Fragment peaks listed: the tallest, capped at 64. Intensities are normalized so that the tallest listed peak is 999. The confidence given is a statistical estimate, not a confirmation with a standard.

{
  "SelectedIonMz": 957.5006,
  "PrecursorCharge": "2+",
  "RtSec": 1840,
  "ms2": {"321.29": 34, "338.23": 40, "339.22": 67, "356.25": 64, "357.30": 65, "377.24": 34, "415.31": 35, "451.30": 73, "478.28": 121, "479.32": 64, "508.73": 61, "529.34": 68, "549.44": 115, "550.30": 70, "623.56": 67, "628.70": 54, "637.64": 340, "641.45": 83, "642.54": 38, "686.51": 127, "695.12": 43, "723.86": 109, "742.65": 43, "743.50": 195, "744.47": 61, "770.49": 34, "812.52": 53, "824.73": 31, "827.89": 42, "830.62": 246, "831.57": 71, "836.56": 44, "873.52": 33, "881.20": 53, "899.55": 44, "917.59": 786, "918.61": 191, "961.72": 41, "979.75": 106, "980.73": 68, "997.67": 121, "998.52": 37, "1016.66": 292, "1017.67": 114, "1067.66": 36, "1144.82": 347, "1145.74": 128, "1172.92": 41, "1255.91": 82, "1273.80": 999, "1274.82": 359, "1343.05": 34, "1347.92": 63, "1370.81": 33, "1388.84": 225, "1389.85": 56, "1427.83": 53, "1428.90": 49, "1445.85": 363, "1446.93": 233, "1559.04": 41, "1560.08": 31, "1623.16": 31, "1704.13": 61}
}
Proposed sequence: ELLIGN[Deamidated]EKVSSGHATTTR (prob. 99%)
Formula: C80H136N24O30
Theoretical neutral mass: 1912.9854 Da
Error: +0.6 ppm
Share of listed intensity explained: 84%
Precursor neutral mass: 1912.987 Da
Ion assignments: 1273.80 -> y12 | 917.59 -> y9 | 1445.85 -> y14 | 1274.82 -> y12+i | 1144.82 -> y11 | 637.64 -> y12(2+) | 1016.66 -> y10 | 830.62 -> y8 | 1446.93 -> y14+i | 1388.84 -> y13 | 743.50 -> y7 | 918.61 -> y9+i | 1145.74 -> y11+i | 686.51 -> y6 | 478.28 -> y4 | 997.67 -> b9 | 549.44 -> y5 | 1017.67 -> y10+i | 979.75 -> b9-H2O | 641.45 -> b6 | 831.57 -> y8+i | 623.56 -> b6-H2O | 356.25 -> b3 | 1347.92 -> b13-H2O | 744.47 -> y7+i | 1389.85 -> y13+i | 812.52 -> y8-H2O | 1427.83 -> y14-H2O | 836.56 -> y16(2+) | 899.55 -> y9-H2O | 695.12 -> y13(2+) | 742.65 -> a7 | 1559.04 -> y15 | 338.23 -> b3-H2O | 642.54 -> b6+i | 998.52 -> b9+i | 1067.66 -> b10-NH3 | 770.49 -> b7 | 377.24 -> y3 | 1370.81 -> y13-H2O | 1560.08 -> y15+i

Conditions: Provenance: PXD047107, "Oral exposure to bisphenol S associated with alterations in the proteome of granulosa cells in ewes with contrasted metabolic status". Sample from Ovis aries. Sample conditions: strain: Ile-de-France; material: granulosa cells from preovulatory follicles; fraction: gel band 2. Digestion protease: trypsin. Acquisition was done on LTQ Orbitrap Velos. MS2 resolution: low (0.5 m/z tolerance).